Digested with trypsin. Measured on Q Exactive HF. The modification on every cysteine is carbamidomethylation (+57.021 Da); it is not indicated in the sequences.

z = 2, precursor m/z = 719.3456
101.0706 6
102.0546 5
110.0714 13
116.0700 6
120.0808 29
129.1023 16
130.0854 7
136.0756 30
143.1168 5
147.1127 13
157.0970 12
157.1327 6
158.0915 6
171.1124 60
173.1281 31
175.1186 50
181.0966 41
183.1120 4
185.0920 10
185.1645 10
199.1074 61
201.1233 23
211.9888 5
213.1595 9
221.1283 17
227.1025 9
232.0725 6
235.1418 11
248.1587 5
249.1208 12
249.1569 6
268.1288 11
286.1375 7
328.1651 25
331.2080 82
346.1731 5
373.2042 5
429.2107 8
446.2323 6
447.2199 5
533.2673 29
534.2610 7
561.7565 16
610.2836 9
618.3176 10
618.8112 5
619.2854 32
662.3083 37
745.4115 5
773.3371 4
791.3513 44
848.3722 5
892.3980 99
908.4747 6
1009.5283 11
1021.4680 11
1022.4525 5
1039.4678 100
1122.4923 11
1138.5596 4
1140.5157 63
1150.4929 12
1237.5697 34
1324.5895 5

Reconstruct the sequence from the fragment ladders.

At charge 2+, a precursor m/z of 719.3456 gives a neutral mass of 1436.677 Da.

y series | from C-terminus | start H2O + H+ (19.018):
y1 175.1186: +156.1008 = R
y? 331.2080: +156.0894 = a gap, perhaps R, or G + V
y? 446.2323: +115.0243 = D
y? 533.2673: +87.0350 = S
y? 662.3083: +129.0410 = E
y? 791.3513: +129.0430 = E
y? 892.3980: +101.0467 = T
y? 1039.4678: +147.0698 = F
y? 1140.5157: +101.0479 = T
y? 1237.5697: +97.0540 = P
y? 1324.5895: +87.0198 = S
Delta (MH+ - last y): 113.09 = L/I

So far the sequence reads LSPTFTEESD{156.0894}R, with masses in place of the unread parts. Leu and Ile weigh the same, so both are written L.

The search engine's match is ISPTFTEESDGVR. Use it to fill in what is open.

The gap of 156.0894 is GV, calculated 156.090.
Its calculated mass is 1436.678 Da, and the precursor gives 1436.677.

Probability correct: 99%
Annotated peaks: E immonium = 102.0546 | F immonium = 120.0808 | internal-GV-CO = 129.1023 | internal-GV = 157.0970 | y1-NH3 = 158.0915 | internal-PT-CO = 171.1124 | a2 = 173.1281 | y1 = 175.1186 | internal-PT-H2O = 181.0966 | b2-H2O = 183.1120 | internal-SP = 185.0920 | internal-PT = 199.1074 | b2 = 201.1233 | internal-TF-CO = 221.1283 | internal-TF = 249.1208 | internal-SPT-H2O = 268.1288 | internal-SPT = 286.1375 | internal-PTF-H2O = 328.1651 | y3 = 331.2080 | internal-PTF = 346.1731 | y4-NH3 = 429.2107 | y4 = 446.2323 | internal-PTFT = 447.2199 | y5 = 533.2673 | y10-H2O++ = 561.7565 | y11-H2O++ = 610.2836 | y11++ = 619.2854 | y6 = 662.3083 | y7-H2O = 773.3371 | y7 = 791.3513 | y8 = 892.3980 | y9 = 1039.4678 | y10 = 1140.5157 | y11 = 1237.5697 | y12 = 1324.5895